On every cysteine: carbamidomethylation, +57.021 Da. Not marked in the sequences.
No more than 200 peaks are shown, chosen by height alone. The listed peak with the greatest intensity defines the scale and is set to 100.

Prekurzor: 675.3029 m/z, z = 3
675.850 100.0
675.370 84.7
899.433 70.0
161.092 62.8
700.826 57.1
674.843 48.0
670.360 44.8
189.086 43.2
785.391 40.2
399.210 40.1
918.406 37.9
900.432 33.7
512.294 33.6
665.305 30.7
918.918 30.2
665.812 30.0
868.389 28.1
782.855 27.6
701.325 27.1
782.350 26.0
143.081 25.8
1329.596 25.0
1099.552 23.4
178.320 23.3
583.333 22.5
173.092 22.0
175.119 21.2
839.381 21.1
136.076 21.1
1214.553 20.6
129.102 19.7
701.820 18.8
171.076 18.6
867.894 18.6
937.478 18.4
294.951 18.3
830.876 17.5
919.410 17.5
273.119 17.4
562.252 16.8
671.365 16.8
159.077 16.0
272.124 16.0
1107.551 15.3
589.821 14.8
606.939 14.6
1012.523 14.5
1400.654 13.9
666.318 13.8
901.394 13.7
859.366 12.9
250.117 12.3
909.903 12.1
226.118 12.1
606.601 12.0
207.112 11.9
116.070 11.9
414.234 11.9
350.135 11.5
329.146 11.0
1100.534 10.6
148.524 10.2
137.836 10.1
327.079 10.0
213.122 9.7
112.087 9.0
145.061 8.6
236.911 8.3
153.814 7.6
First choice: TSTGNYADDSLNDSALSHR [99%]
Mods: none | Theoretical neutral mass: 2022.8879 Da | Share of listed intensity explained: 61% | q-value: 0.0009 | Observed mass: 2022.887 Da
Annotation: 899.433 y8 | 161.092 a2 | 700.826 y13++ | 670.360 y6 | 189.086 b2 | 785.391 y7 | 399.210 y3 | 918.406 y17++ | 900.432 y8 isotope | 512.294 y4 | 665.305 y12++ | 665.812 y12++ isotope | 868.389 y16++ isotope | 782.855 y14++ isotope | 701.325 y13++ isotope | 782.350 y14++ | 1329.596 y12 | 1099.552 y10 | 583.333 y5 | 175.119 y1 | 839.381 y15++ | 136.076 imm. Y | 1214.553 y11 | 171.076 b2-H2O | 867.894 y16++ | 830.876 y15-NH3++ | 273.119 int TGN | 671.365 y6 isotope | 159.077 int TG | 272.124 b3-H2O | 1012.523 y9 | 1400.654 y13 | 666.318 y12++ 2nd isotope | 859.366 y16-NH3++ | 909.903 y17-NH3++ | 350.135 int YAD | 329.146 b4-H2O | 112.087 imm. R-NH3

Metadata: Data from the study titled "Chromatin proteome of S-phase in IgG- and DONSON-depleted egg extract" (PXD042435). The sample originates from Xenopus laevis. Chromatin isolated, run 1 cm on 5-20% gradient gel, cut into 10 bands, in-gel trypsin digestion, nano LC-MS/MS 30 min gradient on Orbitrap Fusion Lumos, data-dependent acquisition. Sample conditions: material: egg extract replicating chromatin; fraction: band 06. Peptides were generated by digestion with trypsin. Instrument | Orbitrap Fusion Lumos.